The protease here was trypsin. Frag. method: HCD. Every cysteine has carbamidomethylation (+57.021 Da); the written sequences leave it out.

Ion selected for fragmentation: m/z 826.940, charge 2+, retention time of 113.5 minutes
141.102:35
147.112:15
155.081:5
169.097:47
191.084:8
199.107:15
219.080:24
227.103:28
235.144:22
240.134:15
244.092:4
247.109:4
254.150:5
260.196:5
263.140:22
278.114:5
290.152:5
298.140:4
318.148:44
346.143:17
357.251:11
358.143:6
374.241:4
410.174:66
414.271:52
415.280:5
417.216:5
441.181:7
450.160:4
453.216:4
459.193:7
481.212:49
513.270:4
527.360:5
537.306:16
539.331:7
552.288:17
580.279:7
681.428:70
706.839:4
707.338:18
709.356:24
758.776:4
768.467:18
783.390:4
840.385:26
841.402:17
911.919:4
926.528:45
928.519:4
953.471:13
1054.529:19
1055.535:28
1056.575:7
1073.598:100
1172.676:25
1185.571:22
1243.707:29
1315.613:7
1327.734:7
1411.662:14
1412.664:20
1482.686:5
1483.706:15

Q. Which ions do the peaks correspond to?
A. 147.112 y1 +K | 260.196 y2 +L | 357.251 y3 +P | 414.271 y4 +G | 527.360 y5 +I | 681.428 y7 +PG | 768.467 y8 +S | 926.528 y10 +TG | 1073.598 y11 +F | 537.306 y11 2+ | 1172.676 y12 +V | 1243.707 y13 +A | 263.140 b2 +YV | 410.174 b3 +M(+15.99) | 481.212 b4 +A | 580.279 b5 +V | 1056.575 y11-NH3 | 417.216 b4-CH4SO | 235.144 a2 | 453.216 a4 | 552.288 a5 | 155.081 int. PG | 191.084 int. M(+15.99)A-CO | 219.080 int. M(+15.99)A | 247.109 int. VM(+15.99) | 318.148 int. VM(+15.99)A

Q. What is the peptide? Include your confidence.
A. YVM(+15.99)AVFTGSPGIGPLK
Certainty: 0.99
Probably co-isolated: APAPEMTIMGDYNLK, 2+, precursor 825.90. Ions: 169.097 b2 | 240.134 b3 | 374.241 y3 | 709.356 y6 | 953.471 y8 | 1054.529 y9 | 1185.571 y10 | 1411.662 y12